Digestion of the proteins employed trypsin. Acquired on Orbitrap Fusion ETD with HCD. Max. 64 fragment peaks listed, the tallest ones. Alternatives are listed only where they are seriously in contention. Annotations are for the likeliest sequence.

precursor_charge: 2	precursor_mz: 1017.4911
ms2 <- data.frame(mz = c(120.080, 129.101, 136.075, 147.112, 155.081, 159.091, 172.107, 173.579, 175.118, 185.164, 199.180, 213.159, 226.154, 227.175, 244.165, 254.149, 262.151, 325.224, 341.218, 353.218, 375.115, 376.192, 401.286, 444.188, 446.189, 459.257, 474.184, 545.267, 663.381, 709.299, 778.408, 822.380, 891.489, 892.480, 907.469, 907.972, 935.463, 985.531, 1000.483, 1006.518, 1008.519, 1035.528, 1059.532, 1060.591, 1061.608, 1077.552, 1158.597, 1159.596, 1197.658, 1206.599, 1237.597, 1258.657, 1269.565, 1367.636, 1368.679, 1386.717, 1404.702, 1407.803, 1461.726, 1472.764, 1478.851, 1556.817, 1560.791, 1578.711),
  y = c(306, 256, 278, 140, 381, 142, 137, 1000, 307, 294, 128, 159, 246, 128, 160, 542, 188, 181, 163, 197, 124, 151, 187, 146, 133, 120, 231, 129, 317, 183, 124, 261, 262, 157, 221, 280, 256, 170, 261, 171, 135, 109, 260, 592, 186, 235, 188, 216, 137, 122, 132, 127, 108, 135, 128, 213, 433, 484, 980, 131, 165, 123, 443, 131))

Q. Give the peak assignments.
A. y1 at 175.118; y3 at 401.286; y5 at 663.381; y6 at 778.408; y7 at 891.489; y8 at 1006.518; y9 at 1077.552; y10 at 1206.599; y12 at 1404.702; y13 at 1461.726; y14 at 1560.791; y17 2+ at 907.469; b4 at 375.115; b5 at 474.184; a5 at 446.189; int. PGV at 254.149; int. PGVV at 353.218; F immonium at 120.080; y17 2+ M+1 at 907.972

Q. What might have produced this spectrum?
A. C(mmts)APGVVGPTEADIDFDIIR - almost certain, 99%

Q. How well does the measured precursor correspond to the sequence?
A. The theoretical m/z is 1017.4872, which gives an error of +3.9 ppm.

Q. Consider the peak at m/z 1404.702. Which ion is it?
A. The identity of the m/z 1404.702 peak is y12: the last 12 residues (PTEADIDFDIIR), charge 1+.

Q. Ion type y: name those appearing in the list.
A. y1, y3, y5, y6, y7, y8, y9, y10, y12, y13, y14 and y17.

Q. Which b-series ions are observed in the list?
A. b4 and b5.